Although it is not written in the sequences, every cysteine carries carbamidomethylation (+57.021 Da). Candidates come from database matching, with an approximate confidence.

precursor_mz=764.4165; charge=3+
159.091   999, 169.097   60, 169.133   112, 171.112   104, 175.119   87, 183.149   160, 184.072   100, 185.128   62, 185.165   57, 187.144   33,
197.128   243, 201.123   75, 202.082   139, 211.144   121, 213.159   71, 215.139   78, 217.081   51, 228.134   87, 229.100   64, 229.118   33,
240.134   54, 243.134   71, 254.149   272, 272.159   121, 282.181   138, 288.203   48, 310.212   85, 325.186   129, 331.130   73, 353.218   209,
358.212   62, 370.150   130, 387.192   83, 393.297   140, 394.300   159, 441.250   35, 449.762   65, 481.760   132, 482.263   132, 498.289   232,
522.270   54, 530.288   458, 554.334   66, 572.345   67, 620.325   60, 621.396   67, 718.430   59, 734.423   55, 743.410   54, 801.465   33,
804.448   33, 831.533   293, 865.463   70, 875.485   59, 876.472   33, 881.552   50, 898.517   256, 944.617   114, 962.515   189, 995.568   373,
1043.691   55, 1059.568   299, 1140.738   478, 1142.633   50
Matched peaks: 530.288 -> y(9)++; 995.568 -> y(9)-CH4SO; 1059.568 -> y(9); 254.149 -> b(3)-H2O; 898.517 -> y(8)-CH4SO; 498.289 -> y(9)-CH4SO++; 353.218 -> internal-APLA; 962.515 -> y(8); 282.181 -> internal-APL; 482.263 -> y(8)++ isotope; 481.760 -> y(8)++; 325.186 -> b(4)-H2O; 272.159 -> b(3); 171.112 -> b(2); 175.119 -> y(1); 865.463 -> y(7); 449.762 -> y(8)-CH4SO++; 734.423 -> y(6); 522.270 -> y(4); 1142.633 -> y(10)-CH4SO; 288.203 -> y(2); 441.250 -> internal-PMVI; 801.465 -> y(7)-CH4SO
Assignment: GLTAPLAALNYFPPMVISM(ox)IR
Probability correct: 90%
Bonds covered: 9 of 20
Species: Acetivibrio thermocellus

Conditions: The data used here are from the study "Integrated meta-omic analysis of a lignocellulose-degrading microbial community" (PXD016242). The digesting enzyme was trypsin. Run on Q Exactive, fragmented with HCD.